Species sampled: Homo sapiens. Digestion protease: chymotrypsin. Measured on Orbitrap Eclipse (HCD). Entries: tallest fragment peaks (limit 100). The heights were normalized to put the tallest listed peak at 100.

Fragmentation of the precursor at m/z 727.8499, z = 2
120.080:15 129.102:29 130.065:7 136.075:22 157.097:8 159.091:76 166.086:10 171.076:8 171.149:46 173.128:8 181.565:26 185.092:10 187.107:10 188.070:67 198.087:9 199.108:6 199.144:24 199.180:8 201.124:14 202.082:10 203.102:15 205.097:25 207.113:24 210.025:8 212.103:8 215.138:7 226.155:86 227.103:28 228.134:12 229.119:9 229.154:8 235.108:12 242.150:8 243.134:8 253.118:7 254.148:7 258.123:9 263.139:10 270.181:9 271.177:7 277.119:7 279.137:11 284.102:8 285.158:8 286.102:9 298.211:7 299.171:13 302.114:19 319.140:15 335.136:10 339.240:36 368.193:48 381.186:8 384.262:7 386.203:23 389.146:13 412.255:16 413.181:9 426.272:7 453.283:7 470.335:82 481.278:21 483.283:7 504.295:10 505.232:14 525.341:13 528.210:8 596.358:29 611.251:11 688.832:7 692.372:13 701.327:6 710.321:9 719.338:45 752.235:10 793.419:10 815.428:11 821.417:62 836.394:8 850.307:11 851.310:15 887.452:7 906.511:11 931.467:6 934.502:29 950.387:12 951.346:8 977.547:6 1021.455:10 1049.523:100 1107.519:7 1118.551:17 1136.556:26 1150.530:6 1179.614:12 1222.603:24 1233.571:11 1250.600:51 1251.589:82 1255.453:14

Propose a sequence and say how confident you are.
SFIRSTELDSNW
Est. probability: 99%

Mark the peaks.
* 1049.52 = b9
* 159.09 = imm(W)
* 821.42 = b7
* 1250.60 = b11
* 719.34 = p-17^2
* 934.50 = b8
* 1136.56 = b10
* 205.10 = y1
* 1222.60 = a11
* 207.11 = a2
* 302.11 = y2-17
* 1118.55 = b10-18
* 120.08 = imm(F)
* 319.14 = y2
* 389.15 = y3-17
* 692.37 = b6
* 235.11 = b2
* 1233.57 = b11-17
* 793.42 = a7
* 504.30 = b4

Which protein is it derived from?
ADP-ribosylation factor GTPase-activating protein 2 (ARFGAP2, Q8N6H7), residues 61 to 72 (other genes whose proteins hold it: 1).